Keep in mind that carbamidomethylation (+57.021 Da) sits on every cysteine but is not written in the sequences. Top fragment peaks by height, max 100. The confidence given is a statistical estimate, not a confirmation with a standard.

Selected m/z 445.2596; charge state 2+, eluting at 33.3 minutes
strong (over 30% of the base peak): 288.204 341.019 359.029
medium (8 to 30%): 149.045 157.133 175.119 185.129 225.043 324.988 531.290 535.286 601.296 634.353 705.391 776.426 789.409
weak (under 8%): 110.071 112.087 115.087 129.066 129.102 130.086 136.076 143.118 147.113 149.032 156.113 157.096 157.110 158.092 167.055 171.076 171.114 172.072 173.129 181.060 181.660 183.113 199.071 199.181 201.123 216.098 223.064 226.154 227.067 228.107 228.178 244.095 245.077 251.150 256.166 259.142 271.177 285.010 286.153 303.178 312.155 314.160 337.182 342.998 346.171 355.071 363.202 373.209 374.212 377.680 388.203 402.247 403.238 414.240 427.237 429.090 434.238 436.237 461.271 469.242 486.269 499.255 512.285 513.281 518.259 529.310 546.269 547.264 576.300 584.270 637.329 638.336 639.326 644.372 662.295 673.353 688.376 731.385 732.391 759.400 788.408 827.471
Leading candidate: LAAVTASTR, very high
Modified residues: none
Share of listed intensity explained: 18%
Backbone bonds with an ion: 7 of 8
Organism: Mycobacterium tuberculosis
Measured neutral mass: 888.505 Da
Residues whose order the peaks leave open: S7-T8
Fragment matches:
  175.119 y1+
  363.202 y3+
  434.238 y4+
  535.286 y5+
  634.353 y6+
  705.391 y7+
  776.426 y8+
  185.129 b2+
  256.166 b3+
  157.110 y1-H2O+
  158.092 y1-NH3+
  259.142 y2-NH3+
  346.171 y3-NH3+
  518.259 y5-NH3+
  759.400 y8-NH3+
  157.133 a2+
  112.087 imm(R-NH3)

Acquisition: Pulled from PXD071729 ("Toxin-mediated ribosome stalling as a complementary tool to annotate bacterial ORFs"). Derived from Mycobacterium tuberculosis H37Rv. Digestion of the proteins employed trypsin. Tandem mass spectra were obtained on Orbitrap Eclipse.